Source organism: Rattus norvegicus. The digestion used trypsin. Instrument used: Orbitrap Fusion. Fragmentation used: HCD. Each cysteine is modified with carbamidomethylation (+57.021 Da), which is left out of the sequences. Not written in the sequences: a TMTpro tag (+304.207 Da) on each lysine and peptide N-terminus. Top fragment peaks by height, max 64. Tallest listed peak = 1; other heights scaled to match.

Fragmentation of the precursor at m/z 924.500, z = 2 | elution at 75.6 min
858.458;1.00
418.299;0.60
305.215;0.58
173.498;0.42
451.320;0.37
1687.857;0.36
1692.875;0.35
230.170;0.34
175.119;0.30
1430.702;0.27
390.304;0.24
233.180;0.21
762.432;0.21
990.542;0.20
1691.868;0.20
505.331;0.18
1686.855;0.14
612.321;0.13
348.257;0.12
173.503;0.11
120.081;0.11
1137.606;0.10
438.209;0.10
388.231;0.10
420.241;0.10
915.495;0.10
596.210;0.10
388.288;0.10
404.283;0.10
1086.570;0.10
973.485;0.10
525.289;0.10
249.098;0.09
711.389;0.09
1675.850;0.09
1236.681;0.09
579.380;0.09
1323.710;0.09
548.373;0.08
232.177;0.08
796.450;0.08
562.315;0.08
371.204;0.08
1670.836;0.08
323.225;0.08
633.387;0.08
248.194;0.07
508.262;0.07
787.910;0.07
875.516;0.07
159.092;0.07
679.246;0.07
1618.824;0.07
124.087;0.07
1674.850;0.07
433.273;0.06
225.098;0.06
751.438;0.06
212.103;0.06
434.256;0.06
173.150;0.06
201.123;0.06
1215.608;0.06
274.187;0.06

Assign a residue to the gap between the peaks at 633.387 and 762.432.
The interval measures 129.045 and matches glutamate (E), residue mass 129.043.

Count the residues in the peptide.
It has 13 residues.

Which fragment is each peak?
immonium F: 120.081
y1: 175.119
internal SH: 225.098
y2: 274.187
cleaved tag: 305.215
y3-NH3: 371.204
y3: 388.231
a1: 390.304
b1: 418.299
internal VSHN: 438.209
b2: 505.331
y4-NH3: 508.262
y4: 525.289
y5: 612.321
b3: 633.387
y6: 711.389
b4: 762.432
b11^2+: 787.910
y7: 858.458
b5: 875.516
precursor-H2O^2+: 915.495
y8: 973.485
b6: 990.542
y9: 1086.570
b7: 1137.606
y10: 1215.608
b8: 1236.681
b9: 1323.710
y12: 1430.702

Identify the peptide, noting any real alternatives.
LSQELDFVSHNVR (99%)

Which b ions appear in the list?
b1, b2, b3, b4, b5, b6, b7, b8, b9 and b11.

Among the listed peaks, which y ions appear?
y1, y2, y3, y4, y5, y6, y7, y8, y9, y10 and y12.

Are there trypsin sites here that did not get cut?
None.

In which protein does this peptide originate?
Nucleobindin-1 (Nucb1, Q63083), residues 84 to 96.